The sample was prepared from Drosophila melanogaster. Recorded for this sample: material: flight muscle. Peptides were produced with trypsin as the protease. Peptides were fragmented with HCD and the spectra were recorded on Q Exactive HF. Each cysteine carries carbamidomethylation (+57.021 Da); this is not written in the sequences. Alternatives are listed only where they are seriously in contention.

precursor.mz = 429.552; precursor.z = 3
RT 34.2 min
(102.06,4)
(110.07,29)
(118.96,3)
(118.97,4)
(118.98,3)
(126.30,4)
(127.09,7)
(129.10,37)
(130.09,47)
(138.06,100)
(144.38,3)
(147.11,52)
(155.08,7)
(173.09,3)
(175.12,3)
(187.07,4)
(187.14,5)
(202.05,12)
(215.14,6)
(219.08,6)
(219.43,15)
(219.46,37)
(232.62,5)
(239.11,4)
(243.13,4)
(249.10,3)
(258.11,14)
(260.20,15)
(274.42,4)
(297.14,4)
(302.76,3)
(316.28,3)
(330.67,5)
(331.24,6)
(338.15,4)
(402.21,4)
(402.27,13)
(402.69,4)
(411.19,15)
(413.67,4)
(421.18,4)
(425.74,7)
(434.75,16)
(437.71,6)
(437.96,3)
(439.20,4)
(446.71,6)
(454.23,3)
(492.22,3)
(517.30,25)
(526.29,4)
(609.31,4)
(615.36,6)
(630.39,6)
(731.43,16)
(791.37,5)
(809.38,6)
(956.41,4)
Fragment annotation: 147.11 y1 +K, 260.20 y2 +I, 331.24 y3 +A, 402.27 y4 +A, 517.30 y5 +D, 630.39 y6 +I, 731.43 y7 +T, 434.75 y8++ +H, 219.08 b2 +AM[Oxidation], 956.41 b9, 129.10 y1-H2O, 130.09 y1-NH3, 425.74 y8-H2O++, 155.08 b2-CH4SO, 492.22 b5-CH4SO, 258.11 int(DAA), 338.15 int(AEH), 439.20 int(AEHT), 102.06 imm E, 110.07 imm H
Rank 1: AM[Oxidation]AEHTIDAAIK
Estimated confidence: 0.99
Lower-ranked matches: -
Modifications: oxidation on M2; Molecular formula: C54H91N15O19S; Intensity explained: 50%; Cleavages seen: 9 of 11; Species: Drosophila melanogaster